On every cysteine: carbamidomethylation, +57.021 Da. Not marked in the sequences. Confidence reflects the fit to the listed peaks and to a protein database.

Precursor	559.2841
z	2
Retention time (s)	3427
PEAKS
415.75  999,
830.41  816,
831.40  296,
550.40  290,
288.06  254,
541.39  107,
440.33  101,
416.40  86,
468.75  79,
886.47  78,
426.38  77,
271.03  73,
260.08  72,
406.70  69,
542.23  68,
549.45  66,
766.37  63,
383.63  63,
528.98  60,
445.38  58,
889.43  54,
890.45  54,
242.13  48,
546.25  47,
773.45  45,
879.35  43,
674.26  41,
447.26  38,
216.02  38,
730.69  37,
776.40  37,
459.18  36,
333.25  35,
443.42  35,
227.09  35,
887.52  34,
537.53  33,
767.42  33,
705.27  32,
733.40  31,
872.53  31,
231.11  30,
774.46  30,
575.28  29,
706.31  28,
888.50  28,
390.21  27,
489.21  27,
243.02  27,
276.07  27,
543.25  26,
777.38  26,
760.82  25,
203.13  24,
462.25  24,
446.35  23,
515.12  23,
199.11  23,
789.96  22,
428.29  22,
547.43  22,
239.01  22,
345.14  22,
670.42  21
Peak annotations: y2 = 276.07, y3 = 333.25, y4 = 462.25, y5 = 575.28, y7 = 733.40, y8 = 830.41, y8²⁺ = 415.75, b2 = 288.06, a2 = 260.08, precursor-H2O²⁺ = 550.40, y8 M+1 = 831.40
Proposed peptides:
  WTPGTLEGTR, very strong, 99%
Modified residues: none | Theoretical neutral mass: 1116.5564 Da | Backbone bonds with an ion: 6 of 9 | Measured neutral mass: 1116.554 Da

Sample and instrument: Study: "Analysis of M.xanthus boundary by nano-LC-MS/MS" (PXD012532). Sample species: Myxococcus xanthus DK 1622. Experimental condition: strain: DK1622; material: colony cells from interaction zone; medium: CTT agar (1.5%); pairing: wild type with wild type (non-boundary); genotype: wild type. Digestion was done with trypsin. The spectra come from LTQ Orbitrap Velos, and fragmentation was by CID. Fragment tolerance: 0.5 m/z.